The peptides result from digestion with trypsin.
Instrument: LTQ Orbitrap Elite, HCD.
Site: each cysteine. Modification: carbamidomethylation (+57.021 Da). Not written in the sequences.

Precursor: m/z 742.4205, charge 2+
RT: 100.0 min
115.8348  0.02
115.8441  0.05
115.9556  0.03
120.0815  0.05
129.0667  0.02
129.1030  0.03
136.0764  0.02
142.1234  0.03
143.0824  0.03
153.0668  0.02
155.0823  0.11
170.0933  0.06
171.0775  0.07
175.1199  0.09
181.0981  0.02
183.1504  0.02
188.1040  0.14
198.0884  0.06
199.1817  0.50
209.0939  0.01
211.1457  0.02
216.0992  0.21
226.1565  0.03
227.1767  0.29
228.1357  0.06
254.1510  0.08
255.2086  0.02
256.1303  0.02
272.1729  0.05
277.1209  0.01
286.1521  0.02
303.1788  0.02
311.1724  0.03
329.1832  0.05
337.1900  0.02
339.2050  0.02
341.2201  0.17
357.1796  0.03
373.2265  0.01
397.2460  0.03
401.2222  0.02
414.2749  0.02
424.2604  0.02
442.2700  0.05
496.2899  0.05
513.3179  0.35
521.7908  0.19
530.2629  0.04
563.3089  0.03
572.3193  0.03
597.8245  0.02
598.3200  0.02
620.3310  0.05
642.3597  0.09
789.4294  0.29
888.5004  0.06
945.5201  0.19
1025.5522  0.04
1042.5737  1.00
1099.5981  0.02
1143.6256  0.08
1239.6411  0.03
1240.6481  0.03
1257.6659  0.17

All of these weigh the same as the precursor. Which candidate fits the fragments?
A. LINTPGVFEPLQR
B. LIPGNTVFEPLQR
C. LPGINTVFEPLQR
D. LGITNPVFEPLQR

Option A. The b and y ions that match come to 15 for A, 8 for B, 7 for C and 7 for D.

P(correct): 0.99
Fragment assignments: 120.0815: immonium F | 155.0823: internal-PG | 175.1199: y1 | 183.1504: internal-PL-CO | 188.1040: internal-NT-CO | 198.0884: internal-NT-H2O | 199.1817: a2 | 211.1457: internal-PL | 216.0992: internal-NT | 227.1767: b2 | 228.1357: internal-IN | 254.1510: internal-PGV | 256.1303: internal-TPG | 277.1209: internal-FE | 286.1521: y2-NH3 | 303.1788: y2 | 311.1724: internal-INT-H2O | 329.1832: internal-INT | 339.2050: internal-PLQ | 341.2201: b3 | 401.2222: internal-PGVF | 414.2749: a4 | 424.2604: b4-H2O | 442.2700: b4 | 496.2899: y4-NH3 | 513.3179: y4 | 521.7908: y9++ | 530.2629: internal-PGVFE | 563.3089: y10-H2O++ | 572.3193: y10++ | 620.3310: y11-H2O++ | 642.3597: y5 | 789.4294: y6 | 888.5004: y7 | 945.5201: y8 | 1025.5522: y9-NH3 | 1042.5737: y9 | 1143.6256: y10 | 1240.6481: y11-NH3 | 1257.6659: y11